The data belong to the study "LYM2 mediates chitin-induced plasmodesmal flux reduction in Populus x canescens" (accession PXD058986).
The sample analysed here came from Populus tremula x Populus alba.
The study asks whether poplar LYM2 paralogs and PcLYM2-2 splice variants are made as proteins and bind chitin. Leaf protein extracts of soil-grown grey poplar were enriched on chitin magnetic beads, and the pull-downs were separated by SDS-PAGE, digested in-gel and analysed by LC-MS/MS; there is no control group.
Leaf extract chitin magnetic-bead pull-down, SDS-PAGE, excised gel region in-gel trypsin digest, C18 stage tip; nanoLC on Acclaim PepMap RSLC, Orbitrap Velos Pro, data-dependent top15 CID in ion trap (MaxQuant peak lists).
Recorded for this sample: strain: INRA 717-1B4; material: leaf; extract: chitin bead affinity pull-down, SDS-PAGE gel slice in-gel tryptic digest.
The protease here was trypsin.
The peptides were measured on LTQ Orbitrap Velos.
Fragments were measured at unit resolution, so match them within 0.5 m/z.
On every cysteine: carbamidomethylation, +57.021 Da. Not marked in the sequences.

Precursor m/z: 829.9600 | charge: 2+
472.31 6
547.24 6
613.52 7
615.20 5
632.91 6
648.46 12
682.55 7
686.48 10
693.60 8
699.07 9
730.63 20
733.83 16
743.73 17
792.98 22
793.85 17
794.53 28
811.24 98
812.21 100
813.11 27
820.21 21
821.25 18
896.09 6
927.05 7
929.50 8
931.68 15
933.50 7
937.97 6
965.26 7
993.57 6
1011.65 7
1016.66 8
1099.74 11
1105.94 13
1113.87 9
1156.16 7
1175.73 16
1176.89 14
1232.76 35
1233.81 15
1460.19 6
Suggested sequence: AQGGLGPFGLLTLASEK
Match probability: 90%
Modifications: none
Formula: C75H123N19O23
Calculated monoisotopic mass: 1657.9039 Da
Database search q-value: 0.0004
Peak labels: 547.24 is y5, 648.46 is y6, 730.63 is y15++, 794.53 is y16++, 931.68 is y9, 993.57 is b11-H2O, 1011.65 is b11, 1175.73 is y11, 1176.89 is y11 isotope, 1232.76 is y12, 1233.81 is y12 isotope